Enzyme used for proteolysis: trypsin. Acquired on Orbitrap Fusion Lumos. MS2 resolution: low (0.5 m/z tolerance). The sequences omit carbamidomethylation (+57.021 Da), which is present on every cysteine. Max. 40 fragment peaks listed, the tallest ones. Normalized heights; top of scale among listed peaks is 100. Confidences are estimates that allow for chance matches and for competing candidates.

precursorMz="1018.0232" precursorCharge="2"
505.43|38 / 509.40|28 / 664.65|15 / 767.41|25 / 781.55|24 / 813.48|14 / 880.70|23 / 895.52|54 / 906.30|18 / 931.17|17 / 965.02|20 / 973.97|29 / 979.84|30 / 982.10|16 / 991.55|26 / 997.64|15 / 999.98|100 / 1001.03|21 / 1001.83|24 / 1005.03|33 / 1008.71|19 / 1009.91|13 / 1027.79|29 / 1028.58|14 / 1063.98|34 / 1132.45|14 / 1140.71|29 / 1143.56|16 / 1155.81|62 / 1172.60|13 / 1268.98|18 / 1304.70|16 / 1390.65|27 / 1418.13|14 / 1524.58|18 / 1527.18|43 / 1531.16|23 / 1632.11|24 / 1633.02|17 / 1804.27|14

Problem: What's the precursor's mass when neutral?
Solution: 2034.032 Da; that is (m/z − 1.00728) times 2.

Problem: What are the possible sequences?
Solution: (-17.03)-QNALVEELFLNYLTQEK (99%)

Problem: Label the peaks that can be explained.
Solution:
505.43: y4
781.55: y6 +YL
895.52: y7 +N
1008.71: y8 +L
1155.81: y9 +F
1268.98: y10 +L
1527.18: y12 +EE
813.48: y13^2+ +V
509.40: b5
767.41: b7 +EE
880.70: b8 +L
1027.79: b9 +F
1140.71: b10 +L
1531.16: b13 +NYL
1632.11: b14 +T
1009.91: y8 M+1
1633.02: b14 M+1

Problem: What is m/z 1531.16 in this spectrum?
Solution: mz=1531.16; ion=b13; description=the first 13 residues (QNALVEELFLNYL), charge 1+